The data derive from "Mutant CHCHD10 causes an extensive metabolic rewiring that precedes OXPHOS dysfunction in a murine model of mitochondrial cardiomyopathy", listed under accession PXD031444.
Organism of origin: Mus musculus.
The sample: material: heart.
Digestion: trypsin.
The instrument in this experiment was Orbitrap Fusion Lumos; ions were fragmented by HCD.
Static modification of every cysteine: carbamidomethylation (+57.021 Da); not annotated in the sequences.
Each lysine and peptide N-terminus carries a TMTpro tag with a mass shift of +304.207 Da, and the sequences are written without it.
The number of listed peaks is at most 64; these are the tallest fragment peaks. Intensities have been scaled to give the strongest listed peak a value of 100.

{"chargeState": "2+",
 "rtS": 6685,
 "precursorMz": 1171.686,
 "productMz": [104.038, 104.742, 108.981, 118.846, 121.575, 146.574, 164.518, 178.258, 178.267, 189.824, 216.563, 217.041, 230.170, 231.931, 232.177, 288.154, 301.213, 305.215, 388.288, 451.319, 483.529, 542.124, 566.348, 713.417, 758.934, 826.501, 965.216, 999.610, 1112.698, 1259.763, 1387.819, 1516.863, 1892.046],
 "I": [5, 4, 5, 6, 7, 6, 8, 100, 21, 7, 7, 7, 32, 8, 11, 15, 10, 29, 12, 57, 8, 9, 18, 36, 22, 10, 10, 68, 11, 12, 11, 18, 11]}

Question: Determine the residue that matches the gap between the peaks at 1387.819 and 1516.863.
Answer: Gap of 129.044 observed, consistent with residue mass 129.043 for glutamate (E).

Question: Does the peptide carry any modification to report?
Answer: None to report.

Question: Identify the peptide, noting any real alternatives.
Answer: FKDIFQEIFDK - 0.99

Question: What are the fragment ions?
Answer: 999.610 [b3+] | 451.319 [y1+] | 713.417 [y3+] | 305.215 [intact tag] | 758.934 [b7++] | 1516.863 [b7+] | 566.348 [y2+] | 1259.763 [b5+] | 1112.698 [b4+] | 1892.046 [b10+] | 1387.819 [b6+] | 826.501 [y4+]